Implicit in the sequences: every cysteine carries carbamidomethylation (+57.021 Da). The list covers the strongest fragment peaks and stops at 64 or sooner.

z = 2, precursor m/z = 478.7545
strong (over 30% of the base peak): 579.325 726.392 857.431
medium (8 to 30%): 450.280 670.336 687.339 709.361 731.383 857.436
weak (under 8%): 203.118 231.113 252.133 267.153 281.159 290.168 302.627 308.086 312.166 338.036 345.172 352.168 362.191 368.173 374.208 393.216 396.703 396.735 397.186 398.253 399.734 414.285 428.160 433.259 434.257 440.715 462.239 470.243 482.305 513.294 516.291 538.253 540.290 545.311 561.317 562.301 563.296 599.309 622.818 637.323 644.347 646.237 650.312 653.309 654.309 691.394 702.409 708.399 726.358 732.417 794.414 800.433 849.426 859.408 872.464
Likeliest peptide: VMFEFKR (95%)
Chemical formula: C45H69N11O10S; Theoretical neutral mass: 955.4950 Da; Precursor error: -0.5 ppm; Bonds covered: 4 of 6; Precursor neutral mass: 955.494 Da
Assigned peaks:
203.118,a2
231.113,b2
281.159,y4-H2O^2+
290.168,y4^2+
433.259,y3-NH3
450.280,y3
470.243,prec-NH3^2+
561.317,y4-H2O
562.301,y4-NH3
579.325,y4
709.361,y5-NH3
726.392,y5
857.436,y6

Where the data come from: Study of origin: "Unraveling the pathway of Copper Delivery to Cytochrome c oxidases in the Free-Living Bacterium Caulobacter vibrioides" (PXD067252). The sample originates from Caulobacter vibrioides NA1000. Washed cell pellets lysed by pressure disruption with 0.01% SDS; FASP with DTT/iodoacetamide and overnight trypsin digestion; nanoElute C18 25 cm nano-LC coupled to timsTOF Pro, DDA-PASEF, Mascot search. Sample details: strain: NA1000; material: whole cells. Protease used: trypsin. Source instrument: timsTOF Pro.